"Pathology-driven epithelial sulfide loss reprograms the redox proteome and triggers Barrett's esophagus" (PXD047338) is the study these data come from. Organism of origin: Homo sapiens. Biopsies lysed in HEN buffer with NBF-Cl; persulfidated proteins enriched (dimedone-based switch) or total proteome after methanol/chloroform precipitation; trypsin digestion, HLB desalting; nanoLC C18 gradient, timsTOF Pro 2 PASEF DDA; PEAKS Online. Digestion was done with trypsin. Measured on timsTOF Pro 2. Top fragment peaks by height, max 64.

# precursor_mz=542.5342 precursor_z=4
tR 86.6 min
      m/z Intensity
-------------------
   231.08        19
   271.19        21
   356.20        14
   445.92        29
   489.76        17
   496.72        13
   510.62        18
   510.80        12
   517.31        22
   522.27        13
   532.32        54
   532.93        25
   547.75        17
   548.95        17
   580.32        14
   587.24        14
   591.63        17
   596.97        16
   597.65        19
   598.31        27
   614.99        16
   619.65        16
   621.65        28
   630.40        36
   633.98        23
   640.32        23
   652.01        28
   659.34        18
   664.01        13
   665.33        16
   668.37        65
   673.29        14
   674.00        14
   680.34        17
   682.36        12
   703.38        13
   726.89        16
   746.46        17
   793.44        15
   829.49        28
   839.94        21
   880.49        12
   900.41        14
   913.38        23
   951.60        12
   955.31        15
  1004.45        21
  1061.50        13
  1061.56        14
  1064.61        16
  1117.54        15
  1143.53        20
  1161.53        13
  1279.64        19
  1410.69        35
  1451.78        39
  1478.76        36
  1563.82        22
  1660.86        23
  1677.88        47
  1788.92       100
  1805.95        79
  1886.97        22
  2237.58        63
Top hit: ITM(+15.99)QNLN(+0.98)DRLASYLDKVR
Match confidence: 40%
Close rivals: LTM(+15.99)QNLN(+0.98)DRLASYLDKVR (confidence 40%); ITM(+15.99)QN(+0.98)LNDRLASYLDKVR (confidence 10%)
Measured neutral mass: 2166.108 Da
Assigned peaks (top candidate): 445.92 = y11+++; 517.31 = y4; 587.24 = b5-NH3; 630.40 = y5; 668.37 = y11++; 793.44 = y6; 880.49 = y7; 1064.61 = y9; 1563.82 = y13; 1660.86 = y14-NH3; 1677.88 = y14; 1788.92 = y15-NH3; 1805.95 = y15